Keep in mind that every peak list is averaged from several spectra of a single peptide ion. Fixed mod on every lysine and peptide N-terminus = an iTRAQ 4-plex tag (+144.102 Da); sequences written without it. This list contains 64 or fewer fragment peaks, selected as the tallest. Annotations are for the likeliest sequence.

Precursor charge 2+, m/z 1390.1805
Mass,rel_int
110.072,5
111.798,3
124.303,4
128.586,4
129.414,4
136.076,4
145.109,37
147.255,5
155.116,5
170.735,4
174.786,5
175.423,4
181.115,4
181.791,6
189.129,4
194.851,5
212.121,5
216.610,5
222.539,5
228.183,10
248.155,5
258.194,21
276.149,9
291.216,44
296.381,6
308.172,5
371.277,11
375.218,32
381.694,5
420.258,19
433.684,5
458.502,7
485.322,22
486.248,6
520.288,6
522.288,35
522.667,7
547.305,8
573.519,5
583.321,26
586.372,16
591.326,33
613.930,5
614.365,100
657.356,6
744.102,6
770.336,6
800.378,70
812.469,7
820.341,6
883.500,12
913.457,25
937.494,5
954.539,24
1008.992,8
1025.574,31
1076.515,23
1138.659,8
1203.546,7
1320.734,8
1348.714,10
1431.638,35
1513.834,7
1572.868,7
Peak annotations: 136.076 [Imm-Y] | 145.109 [cleaved tag] | 248.155 [a1] | 276.149 [b1] | 291.216 [y1] | 375.218 [b2] | 420.258 [y2] | 522.288 [b3] | 583.321 [y3] | 800.378 [b5] | 913.457 [b6] | 1008.992 [b14-NH3 2+] | 1076.515 [b7] | 1320.734 [a8] | 1348.714 [b8] | 1431.638 [y10]
Putative peptide: MVFYDLYKPEENESYYEK (very high)
Mods: only the fixed ones
Molecular formula: C121[13C]9H187N24[15N]3O38S
Backbone bonds with an ion: 10 of 17

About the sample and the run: The material is from Plasmodium falciparum. Fragmented using HCD.